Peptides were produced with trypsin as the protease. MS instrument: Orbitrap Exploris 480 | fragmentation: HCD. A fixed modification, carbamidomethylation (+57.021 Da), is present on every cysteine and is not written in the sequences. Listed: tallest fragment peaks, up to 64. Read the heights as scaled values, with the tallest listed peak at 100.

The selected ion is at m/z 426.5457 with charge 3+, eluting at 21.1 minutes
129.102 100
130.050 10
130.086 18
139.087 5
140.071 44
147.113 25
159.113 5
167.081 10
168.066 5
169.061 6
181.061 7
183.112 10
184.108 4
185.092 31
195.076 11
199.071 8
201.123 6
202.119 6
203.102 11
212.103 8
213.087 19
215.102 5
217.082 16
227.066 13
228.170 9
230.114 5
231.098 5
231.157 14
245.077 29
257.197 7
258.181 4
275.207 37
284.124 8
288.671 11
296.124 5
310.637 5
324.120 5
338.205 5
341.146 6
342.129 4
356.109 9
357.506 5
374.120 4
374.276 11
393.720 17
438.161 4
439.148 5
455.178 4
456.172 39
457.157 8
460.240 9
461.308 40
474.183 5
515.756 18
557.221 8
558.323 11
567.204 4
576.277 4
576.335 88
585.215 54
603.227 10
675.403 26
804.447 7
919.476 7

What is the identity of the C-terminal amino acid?
Lysine (K).

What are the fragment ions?
129.102	y1-H2O+
130.086	y1-NH3+
147.113	y1+
202.119	a2+
203.102	internal-TE-CO
212.103	b2-H2O+
213.087	b2-NH3+
215.102	internal-VD
217.082	internal-ED-CO
227.066	internal-ED-H2O
228.170	internal-VK
230.114	b2+
231.098	internal-TE
231.157	y4++
245.077	internal-ED
257.197	y2-H2O+
258.181	y2-NH3+
275.207	y2+
288.671	y5++
338.205	y6++
341.146	b3-H2O+
342.129	b3-NH3+
356.109	internal-EDE-H2O
374.120	internal-EDE
374.276	y3+
393.720	y7-H2O++
456.172	b4-H2O+
457.157	b4-NH3+
460.240	y8++
461.308	y4+
474.183	b4+
515.756	y9-H2O++
558.323	y5-H2O+
576.335	y5+
585.215	b5-H2O+
603.227	b5+
675.403	y6+
804.447	y7+
919.476	y8+

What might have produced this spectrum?
QTEDEVDSVKK
Posterior probability: 0.99
Also possible: none in contention